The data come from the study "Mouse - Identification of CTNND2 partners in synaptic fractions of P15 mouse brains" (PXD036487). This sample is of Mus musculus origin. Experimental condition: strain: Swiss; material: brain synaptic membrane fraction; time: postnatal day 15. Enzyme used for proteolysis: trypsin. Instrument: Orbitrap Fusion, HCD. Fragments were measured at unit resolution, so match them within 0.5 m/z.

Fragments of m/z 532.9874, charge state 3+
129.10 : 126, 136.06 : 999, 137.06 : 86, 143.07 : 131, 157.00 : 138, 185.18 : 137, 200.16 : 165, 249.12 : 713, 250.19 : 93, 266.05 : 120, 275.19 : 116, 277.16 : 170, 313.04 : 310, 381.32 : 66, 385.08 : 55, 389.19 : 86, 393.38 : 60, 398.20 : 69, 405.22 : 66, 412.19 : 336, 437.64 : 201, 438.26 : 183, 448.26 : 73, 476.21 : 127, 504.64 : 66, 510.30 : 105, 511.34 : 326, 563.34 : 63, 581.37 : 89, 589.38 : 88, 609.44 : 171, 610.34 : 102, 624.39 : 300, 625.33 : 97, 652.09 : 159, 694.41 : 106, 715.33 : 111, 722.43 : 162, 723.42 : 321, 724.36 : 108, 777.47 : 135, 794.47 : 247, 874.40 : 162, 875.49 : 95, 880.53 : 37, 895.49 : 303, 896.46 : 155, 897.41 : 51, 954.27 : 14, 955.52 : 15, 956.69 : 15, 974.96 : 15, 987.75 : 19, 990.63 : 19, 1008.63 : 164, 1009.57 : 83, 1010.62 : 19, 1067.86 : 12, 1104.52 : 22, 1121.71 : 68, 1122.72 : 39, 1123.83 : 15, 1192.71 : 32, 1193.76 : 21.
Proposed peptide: YLQALLTAVIVHQK (0.99)
Modified residues: none | Formula: C75H125N19O19 | Calculated mass: 1595.9399 Da | Precursor mass error: +0.3 ppm | Explained intensity: 71% | Cleavages seen: 11 of 13 | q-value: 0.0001 | Source protein: Myotubularin-related protein 13 (Sbf2, E9PXF8) | Position in protein: 1232-1245 | Protein's organism: Mus musculus | Stretches of unproven order: Y1-L2, Q13-K14
Fragment matches: y2 +QK = 275.19 | y3 +H = 412.19 | y4 +V = 511.34 | y5 +I = 624.39 | y5²⁺ = 313.04 | y6 +V = 723.42 | y7 +A = 794.47 | y8 +T = 895.49 | y9 +L = 1008.63 | y9²⁺ = 504.64 | y10 +L = 1121.71 | y11 +A = 1192.71 | b2 +YL = 277.16 | b3 +Q = 405.22 | b4 +A = 476.21 | b5 +L = 589.38 | b8 +LTA = 874.40 | b8²⁺ = 437.64 | y1-H2O = 129.10 | y7-NH3 = 777.47 | y12-H2O²⁺ = 652.09 | b7-H2O²⁺ = 393.38 | a2 = 249.12 | immonium Y = 136.06 | y5+i = 625.33 | y6+i = 724.36 | b8+i = 875.49 | y8+i = 896.46 | y9+i = 1009.57 | y10+i = 1122.72 | y11+i = 1193.76